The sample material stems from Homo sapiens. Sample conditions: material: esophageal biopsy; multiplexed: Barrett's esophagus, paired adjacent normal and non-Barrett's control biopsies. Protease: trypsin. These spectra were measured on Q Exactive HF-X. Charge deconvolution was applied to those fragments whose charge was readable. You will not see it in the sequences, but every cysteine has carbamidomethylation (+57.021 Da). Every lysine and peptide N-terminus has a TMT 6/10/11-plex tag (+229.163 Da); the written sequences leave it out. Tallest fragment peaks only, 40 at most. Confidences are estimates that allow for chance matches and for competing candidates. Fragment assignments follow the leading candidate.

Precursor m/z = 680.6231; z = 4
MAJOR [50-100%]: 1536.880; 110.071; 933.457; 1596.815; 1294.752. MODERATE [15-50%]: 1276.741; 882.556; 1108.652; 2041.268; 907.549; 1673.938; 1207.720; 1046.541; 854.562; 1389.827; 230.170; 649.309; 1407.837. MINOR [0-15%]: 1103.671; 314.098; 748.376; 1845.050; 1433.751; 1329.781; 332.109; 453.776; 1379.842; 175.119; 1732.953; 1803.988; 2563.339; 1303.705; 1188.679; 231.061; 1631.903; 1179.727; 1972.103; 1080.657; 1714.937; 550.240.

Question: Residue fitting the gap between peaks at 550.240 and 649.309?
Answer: The difference is 99.069, which corresponds to valine (V), residue mass 99.068.

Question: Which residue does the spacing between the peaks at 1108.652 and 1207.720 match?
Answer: The match is valine (V): gap 99.068, residue mass 99.068.

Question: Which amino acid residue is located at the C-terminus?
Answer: Arginine (R)

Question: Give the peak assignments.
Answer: 175.119 is y1; 550.240 is y4; 649.309 is y5; 748.376 is y6; 933.457 is y8; 1046.541 is y9; 882.556 is b4; 1108.652 is b6; 1207.720 is b7; 1294.752 is b8; 1407.837 is b9; 1536.880 is b10; 1673.938 is b11; 1972.103 is b14; 1276.741 is b8-H2O; 1389.827 is b9-H2O; 854.562 is a4; 1080.657 is a6; 1179.727 is a7; 1379.842 is a9; 110.071 is imm. H; 230.170 is cleaved tag

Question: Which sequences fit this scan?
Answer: AKSHPEVSIEHLGQVVQCSR - 0.99

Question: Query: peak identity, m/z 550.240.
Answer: The peak at m/z 550.240 is y4: the last 4 residues (QCSR), charge 1+.